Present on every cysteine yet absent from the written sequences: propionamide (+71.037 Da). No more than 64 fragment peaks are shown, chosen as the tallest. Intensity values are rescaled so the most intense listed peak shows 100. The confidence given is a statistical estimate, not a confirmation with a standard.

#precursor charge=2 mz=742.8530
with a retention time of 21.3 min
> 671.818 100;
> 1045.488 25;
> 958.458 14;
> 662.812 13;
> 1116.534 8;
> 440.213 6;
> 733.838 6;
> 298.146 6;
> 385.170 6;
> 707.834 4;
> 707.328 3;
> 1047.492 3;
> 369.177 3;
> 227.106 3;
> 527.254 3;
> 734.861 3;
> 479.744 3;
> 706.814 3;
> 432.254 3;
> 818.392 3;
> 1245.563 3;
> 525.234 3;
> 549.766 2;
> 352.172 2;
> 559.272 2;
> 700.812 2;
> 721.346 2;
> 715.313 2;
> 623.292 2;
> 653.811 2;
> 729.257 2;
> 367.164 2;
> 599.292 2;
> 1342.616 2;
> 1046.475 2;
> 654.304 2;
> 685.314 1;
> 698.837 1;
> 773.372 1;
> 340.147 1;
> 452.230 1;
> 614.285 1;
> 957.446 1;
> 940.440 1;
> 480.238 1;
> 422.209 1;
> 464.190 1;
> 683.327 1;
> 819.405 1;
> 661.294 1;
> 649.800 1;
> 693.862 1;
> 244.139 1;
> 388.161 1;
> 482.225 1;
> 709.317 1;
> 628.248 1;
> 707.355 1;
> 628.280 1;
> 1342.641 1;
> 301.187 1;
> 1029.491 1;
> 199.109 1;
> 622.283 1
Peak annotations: 432.254 = y4; 721.346 = y7; 818.392 = y8; 958.458 = y10; 1045.488 = y11; 1116.534 = y12; 1245.563 = y13; 623.292 = y13^2; 1342.616 = y14; 671.818 = y14^2; 707.328 = y15^2; 369.177 = b4; 440.213 = b5; 527.254 = b6; 244.139 = y2-18; 940.440 = y10-18; 549.766 = y12-18^2; 614.285 = y13-18^2; 662.812 = y14-18^2; 422.209 = b5-18; 733.838 = parent-18^2; 385.170 = internal PEAS; 707.834 = y15^2 isotope
Shortlist: {"AAPEASGT[Dehydrated]PSSDAVSR": "moderate"}
Measured neutral mass: 1483.691 Da

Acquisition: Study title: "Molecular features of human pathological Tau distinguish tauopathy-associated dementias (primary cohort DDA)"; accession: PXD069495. The sample was obtained from Homo sapiens. Sample conditions: material: cerebral cortex; clinical group: chronic traumatic encephalopathy; extract: sarkosyl-insoluble fraction. Proteolytic enzyme: trypsin. MS used: timsTOF Pro.